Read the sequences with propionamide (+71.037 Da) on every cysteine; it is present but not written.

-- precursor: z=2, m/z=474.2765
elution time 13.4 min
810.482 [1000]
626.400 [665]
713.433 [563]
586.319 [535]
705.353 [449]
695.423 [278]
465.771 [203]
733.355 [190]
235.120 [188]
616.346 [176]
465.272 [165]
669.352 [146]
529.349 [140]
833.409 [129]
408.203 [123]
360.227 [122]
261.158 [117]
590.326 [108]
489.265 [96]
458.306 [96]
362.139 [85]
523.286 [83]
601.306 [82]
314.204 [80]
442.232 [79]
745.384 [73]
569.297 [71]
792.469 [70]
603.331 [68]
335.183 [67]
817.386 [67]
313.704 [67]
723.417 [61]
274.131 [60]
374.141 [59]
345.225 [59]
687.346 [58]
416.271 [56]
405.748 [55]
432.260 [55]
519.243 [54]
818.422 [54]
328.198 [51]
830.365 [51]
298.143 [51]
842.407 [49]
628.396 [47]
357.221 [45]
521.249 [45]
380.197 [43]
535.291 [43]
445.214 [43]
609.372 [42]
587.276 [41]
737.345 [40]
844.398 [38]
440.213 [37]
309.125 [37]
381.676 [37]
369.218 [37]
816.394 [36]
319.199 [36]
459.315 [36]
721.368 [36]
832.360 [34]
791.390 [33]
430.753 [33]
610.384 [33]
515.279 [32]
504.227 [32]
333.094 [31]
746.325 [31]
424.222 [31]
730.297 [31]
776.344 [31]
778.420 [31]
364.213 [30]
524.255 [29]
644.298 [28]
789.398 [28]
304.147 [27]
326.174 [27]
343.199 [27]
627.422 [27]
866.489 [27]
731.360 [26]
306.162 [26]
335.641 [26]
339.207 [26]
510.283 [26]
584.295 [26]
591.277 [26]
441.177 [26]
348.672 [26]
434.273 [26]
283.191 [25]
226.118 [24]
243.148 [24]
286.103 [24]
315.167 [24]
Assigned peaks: y3 +VAR 345.23; y4 +I 458.31; y5 +A 529.35; y6 +P 626.40; y6 2+ 313.70; y7 +S 713.43; y7 2+ 357.22; y8 +P 810.48; y8 2+ 405.75; b2 +HP 235.12; b6 603.33; y3-NH3 328.20; y6-NH3 609.37; y7-H2O 695.42; y8-H2O 792.47; precursor-H2O 2+ 465.27; SPAI internal 369.22
Ranking: {"HPSPAIVAR": 0.99}
Elemental formula: C42H70N14O11; Protein: Neurofibromin (NF1, P21359); Position in protein: 2400-2408; Residues the ladder does not order: V7-R9

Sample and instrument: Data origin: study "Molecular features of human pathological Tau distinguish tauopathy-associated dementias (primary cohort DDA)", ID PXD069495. organism=Homo sapiens. The sample: material: cerebral cortex; clinical group: chronic traumatic encephalopathy; extract: sarkosyl-insoluble fraction. Proteins were digested with trypsin. What were the spectra measured on? timsTOF Pro.